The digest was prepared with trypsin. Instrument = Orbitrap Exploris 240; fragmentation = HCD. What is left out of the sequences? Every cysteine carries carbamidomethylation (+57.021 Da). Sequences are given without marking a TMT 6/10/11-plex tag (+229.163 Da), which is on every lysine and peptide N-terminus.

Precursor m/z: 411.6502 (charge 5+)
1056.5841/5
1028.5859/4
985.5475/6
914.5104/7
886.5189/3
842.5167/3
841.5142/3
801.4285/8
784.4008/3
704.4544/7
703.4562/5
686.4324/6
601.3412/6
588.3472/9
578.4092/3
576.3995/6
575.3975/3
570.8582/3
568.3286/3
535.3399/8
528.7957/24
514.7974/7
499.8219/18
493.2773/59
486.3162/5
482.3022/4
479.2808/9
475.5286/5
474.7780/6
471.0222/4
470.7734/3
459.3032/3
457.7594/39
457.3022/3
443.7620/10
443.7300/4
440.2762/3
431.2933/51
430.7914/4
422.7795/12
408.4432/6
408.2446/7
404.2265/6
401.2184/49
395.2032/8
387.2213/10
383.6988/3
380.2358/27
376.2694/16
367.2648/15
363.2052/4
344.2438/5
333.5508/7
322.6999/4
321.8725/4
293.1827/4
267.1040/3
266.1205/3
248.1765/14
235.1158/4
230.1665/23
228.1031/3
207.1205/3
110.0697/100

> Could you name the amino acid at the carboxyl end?
Lysine, i.e. K.

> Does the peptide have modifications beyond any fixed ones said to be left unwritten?
No, there is none to report.

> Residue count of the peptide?
A total of 12 residues.

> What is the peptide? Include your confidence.
RAQSELAAHQKK 99%

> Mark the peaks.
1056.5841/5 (b8)
1028.5859/4 (a8)
985.5475/6 (b7)
914.5104/7 (b6)
886.5189/3 (a6)
842.5167/3 (?)
841.5142/3 (?)
801.4285/8 (b5)
784.4008/3 (b5-NH3)
704.4544/7 (?)
703.4562/5 (?)
686.4324/6 (?)
601.3412/6 (?)
588.3472/9 (?)
578.4092/3 (?)
576.3995/6 (?)
575.3975/3 (?)
570.8582/3 (y6^2)
568.3286/3 (b3-NH3)
535.3399/8 (y5^2)
528.7957/24 (b8^2)
514.7974/7 (?)
499.8219/18 (y4^2)
493.2773/59 (b7^2)
486.3162/5 (int(QK))
482.3022/4 (?)
479.2808/9 (?)
475.5286/5 (?)
474.7780/6 (?)
471.0222/4 (?)
470.7734/3 (?)
459.3032/3 (?)
457.7594/39 (b6^2)
457.3022/3 (b2)
443.7620/10 (?)
443.7300/4 (?)
440.2762/3 (b2-NH3)
431.2933/51 (y3^2)
430.7914/4 (?)
422.7795/12 (y3-NH3^2)
408.4432/6 (precursor-NH3^5 13C)
408.2446/7 (precursor-NH3^5)
404.2265/6 (?)
401.2184/49 (b5^2)
395.2032/8 (?)
387.2213/10 (?)
383.6988/3 (?)
380.2358/27 (?)
376.2694/16 (y1)
367.2648/15 (y2^2)
363.2052/4 (?)
344.2438/5 (?)
333.5508/7 (y4^3)
322.6999/4 (?)
321.8725/4 (?)
293.1827/4 (b3^2)
267.1040/3 (?)
266.1205/3 (int(HQ))
248.1765/14 (?)
235.1158/4 (?)
230.1665/23 (tag ion)
228.1031/3 (?)
207.1205/3 (?)
110.0697/100 (imm H)

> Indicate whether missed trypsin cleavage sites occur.
2 missed: after R1 and K11.

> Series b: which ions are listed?
b2, b3, b5, b6, b7 and b8.